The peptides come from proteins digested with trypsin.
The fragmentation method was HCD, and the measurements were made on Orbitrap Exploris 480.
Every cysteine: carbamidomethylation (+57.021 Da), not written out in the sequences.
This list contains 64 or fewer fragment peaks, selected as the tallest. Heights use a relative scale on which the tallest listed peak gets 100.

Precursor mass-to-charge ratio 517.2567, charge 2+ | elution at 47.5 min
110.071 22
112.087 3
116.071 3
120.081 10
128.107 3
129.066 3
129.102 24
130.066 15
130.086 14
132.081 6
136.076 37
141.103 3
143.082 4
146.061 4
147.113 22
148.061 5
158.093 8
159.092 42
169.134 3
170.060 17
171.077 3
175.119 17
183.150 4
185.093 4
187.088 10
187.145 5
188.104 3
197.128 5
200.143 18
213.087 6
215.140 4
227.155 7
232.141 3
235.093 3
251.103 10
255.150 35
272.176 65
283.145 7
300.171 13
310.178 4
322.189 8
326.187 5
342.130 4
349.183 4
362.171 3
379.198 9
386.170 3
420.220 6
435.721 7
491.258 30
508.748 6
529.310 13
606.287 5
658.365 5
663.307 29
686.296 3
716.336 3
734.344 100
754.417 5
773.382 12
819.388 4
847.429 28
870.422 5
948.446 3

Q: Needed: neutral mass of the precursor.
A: Subtract 1.00728 from the m/z and multiply the result by 2: 1032.499 Da.

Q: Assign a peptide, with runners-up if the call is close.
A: WLAGDAASSR
How sure: confident, 99%
Also possible: none in contention

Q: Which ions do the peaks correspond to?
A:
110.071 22 ?
112.087 3 imm. R-NH3
116.071 3 ?
120.081 10 ?
128.107 3 ?
129.066 3 int AG
129.102 24 ?
130.066 15 ?
130.086 14 ?
132.081 6 ?
136.076 37 ?
141.103 3 ?
143.082 4 int AA
146.061 4 ?
147.113 22 ?
148.061 5 ?
158.093 8 y1-NH3
159.092 42 imm. W
169.134 3 ?
170.060 17 ?
171.077 3 ?
175.119 17 y1
183.150 4 ?
185.093 4 ?
187.088 10 ?
187.145 5 ?
188.104 3 ?
197.128 5 ?
200.143 18 ?
213.087 6 ?
215.140 4 ?
227.155 7 ?
232.141 3 ?
235.093 3 ?
251.103 10 ?
255.150 35 ?
272.176 65 a2
283.145 7 ?
300.171 13 b2
310.178 4 ?
322.189 8 ?
326.187 5 ?
342.130 4 ?
349.183 4 y3
362.171 3 ?
379.198 9 ?
386.170 3 ?
420.220 6 y4
435.721 7 ?
491.258 30 y5
508.748 6 p-NH3^2+
529.310 13 ?
606.287 5 y6
658.365 5 ?
663.307 29 y7
686.296 3 ?
716.336 3 y8-H2O
734.344 100 y8
754.417 5 ?
773.382 12 ?
819.388 4 ?
847.429 28 y9
870.422 5 ?
948.446 3 ?

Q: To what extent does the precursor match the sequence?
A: The error is 0.0 ppm relative to the theoretical m/z of 517.2567.

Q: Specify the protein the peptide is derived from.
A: Hemolin (A0A8R2M820), residues 9197 to 9206; number of other genes with the same peptide: 1.